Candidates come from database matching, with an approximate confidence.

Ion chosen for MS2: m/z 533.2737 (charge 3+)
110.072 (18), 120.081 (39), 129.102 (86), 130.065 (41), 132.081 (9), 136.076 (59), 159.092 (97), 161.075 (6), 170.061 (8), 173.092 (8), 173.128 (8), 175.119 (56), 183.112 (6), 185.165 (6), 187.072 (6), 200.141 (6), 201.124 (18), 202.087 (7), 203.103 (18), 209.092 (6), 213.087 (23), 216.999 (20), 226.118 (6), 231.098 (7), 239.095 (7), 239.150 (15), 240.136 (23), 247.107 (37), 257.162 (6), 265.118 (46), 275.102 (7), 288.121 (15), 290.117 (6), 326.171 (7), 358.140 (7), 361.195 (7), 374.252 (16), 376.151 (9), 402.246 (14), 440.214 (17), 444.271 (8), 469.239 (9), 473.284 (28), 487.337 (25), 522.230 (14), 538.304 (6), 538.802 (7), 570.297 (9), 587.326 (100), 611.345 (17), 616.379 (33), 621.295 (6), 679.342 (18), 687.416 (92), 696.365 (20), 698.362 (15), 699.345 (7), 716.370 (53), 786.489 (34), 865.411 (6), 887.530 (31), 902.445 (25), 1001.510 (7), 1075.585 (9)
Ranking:
1. KQPDLNWENANLR (confidence 0.99)
PTMs: none | Formula: C69H108N22O22 | Monoisotopic mass: 1596.8009 Da | Error: -1.0 ppm | Intensity explained: 41% | Bond coverage: 8 of 12 | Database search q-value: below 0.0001 | Taxon: Streptococcus mutans
Identified fragments: 587.326: y5 | 159.092: imm(W) | 175.119: y1 | 716.370: y6 | 120.081: b2-H2O^2+ | 473.284: y4 | 902.445: y7 | 240.136: b2-NH3 | 696.365: b6 | 679.342: b6-NH3 | 440.214: internal PDLN | 239.150: b2-H2O | 698.362: y6-H2O | 402.246: y3 | 469.239: b4 | 570.297: y5-NH3 | 699.345: y6-NH3 | 326.171: internal PDL | 865.411: b7-NH3 | 226.118: b4-H2O^2+ | 257.162: b2

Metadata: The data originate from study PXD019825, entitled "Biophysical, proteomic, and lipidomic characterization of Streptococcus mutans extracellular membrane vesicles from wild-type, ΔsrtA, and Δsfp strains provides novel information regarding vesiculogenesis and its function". In terms of species, the sample is from Streptococcus mutans serotype C. Experimental condition: material: cytoplasmic membrane; medium: Terleckyj defined medium; genotype: srtA deletion. Proteolysis was carried out with trypsin. MS/MS acquired on Q Exactive HF.